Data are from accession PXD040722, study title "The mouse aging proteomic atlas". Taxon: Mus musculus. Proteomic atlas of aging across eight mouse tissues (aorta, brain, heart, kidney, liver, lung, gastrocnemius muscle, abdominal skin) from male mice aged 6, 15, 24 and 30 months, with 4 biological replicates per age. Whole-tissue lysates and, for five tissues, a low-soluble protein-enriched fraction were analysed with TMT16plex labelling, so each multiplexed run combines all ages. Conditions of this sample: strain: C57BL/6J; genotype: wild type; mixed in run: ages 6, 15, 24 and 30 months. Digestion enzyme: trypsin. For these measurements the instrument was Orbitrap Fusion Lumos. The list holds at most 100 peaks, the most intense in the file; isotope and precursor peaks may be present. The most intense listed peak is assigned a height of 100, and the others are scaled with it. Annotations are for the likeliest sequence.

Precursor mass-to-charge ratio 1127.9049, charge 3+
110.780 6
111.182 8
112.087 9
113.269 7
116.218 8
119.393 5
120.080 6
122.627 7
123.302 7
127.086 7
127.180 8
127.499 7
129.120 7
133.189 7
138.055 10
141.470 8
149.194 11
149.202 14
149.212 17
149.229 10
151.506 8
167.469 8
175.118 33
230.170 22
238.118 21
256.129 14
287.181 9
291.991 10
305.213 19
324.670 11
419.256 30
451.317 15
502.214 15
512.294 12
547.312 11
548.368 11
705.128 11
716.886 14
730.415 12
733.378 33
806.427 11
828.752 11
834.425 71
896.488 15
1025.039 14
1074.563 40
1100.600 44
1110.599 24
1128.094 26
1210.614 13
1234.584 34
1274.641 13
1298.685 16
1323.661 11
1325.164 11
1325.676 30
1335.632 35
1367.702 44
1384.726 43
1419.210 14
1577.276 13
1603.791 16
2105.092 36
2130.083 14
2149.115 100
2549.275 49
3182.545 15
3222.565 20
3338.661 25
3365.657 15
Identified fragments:
y1 +R: 175.118
y13: 1384.726
y20++: 1074.563
y24++: 1274.641
y25++ +T: 1325.164
b1 +[TMTpro]-N: 419.256
b2 +Q: 547.312
b4 +GE: 733.378
b5 +T: 834.425
b9: 1234.584
b10 +T: 1335.632
y4-NH3: 512.294
y13-NH3: 1367.702
a5: 806.427
internal-TPG-H2O: 238.118
internal-TPG: 256.129
internal-PTSDT: 502.214
imm. R-NH3: 112.087
imm. F: 120.080
cleaved tag: 305.213
y25++ 13C: 1325.676
Potential peptides:
  [TMTpro]-NQGETPTSDTPGTFFLPASLSANNTPTRR [0.90]
Modified residues: a TMTpro tag on the N-terminus; Formula: C139[13C]7H230N40[15N]2O50; Calculated mass: 3380.6922 Da; Precursor mass error: +0.2 ppm; Share of listed intensity explained: 41%; Bonds covered: 8 of 28; Protein match: Cell division cycle protein 23 homolog (Cdc23, Q8BGZ4); Position in protein: 558-586; Neutral mass: 3380.693 Da; Order not fixed by the main ion series: G3-E4, P6-D9, P11-L16, P17-R28